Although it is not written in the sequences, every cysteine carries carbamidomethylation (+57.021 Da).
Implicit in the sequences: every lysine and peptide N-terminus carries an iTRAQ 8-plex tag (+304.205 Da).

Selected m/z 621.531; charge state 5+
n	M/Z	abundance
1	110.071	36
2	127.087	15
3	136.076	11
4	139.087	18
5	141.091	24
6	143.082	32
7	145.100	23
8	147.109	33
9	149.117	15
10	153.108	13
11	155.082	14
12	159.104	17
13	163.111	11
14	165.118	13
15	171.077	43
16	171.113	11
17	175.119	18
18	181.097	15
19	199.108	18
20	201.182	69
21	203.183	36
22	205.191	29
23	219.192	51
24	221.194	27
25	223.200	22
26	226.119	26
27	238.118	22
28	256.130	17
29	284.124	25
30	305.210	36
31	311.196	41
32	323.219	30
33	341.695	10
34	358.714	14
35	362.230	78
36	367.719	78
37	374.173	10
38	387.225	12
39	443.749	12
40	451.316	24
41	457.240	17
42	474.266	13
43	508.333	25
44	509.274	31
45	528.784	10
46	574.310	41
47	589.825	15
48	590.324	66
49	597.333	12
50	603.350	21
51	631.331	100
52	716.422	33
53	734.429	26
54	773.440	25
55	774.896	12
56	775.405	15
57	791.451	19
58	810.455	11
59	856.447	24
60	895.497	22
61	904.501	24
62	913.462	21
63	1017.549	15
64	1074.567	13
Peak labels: 451.316 y1+ | 508.333 y2+ | 311.196 y3++ | 734.429 y4+ | 367.719 y4++ | 791.451 y5+ | 904.501 y6+ | 1017.549 y7+ | 509.274 y7++ | 1074.567 y8+ | 810.455 y10++ | 895.497 y12++ | 597.333 y12+++ | 362.230 b1+ | 716.422 y4-H2O+ | 284.124 P(ox)GP(ox) internal | 773.440 P(ox)GP(ox)KG internal | 305.210 whole tag
Best match: GPNGPQGPTGFP(ox)GP(ox)KGP(ox)P(ox)GP(ox)P(ox)GK, 65%
Observed mass: 3102.619 Da

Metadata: The sample analysed here came from Capra hircus. Sample conditions: strain: Anhui white goat; material: ovary; itraq mix: prepubertal and pubertal ovaries. Proteolysis was carried out with trypsin. Acquisition instrument: Q Exactive HF.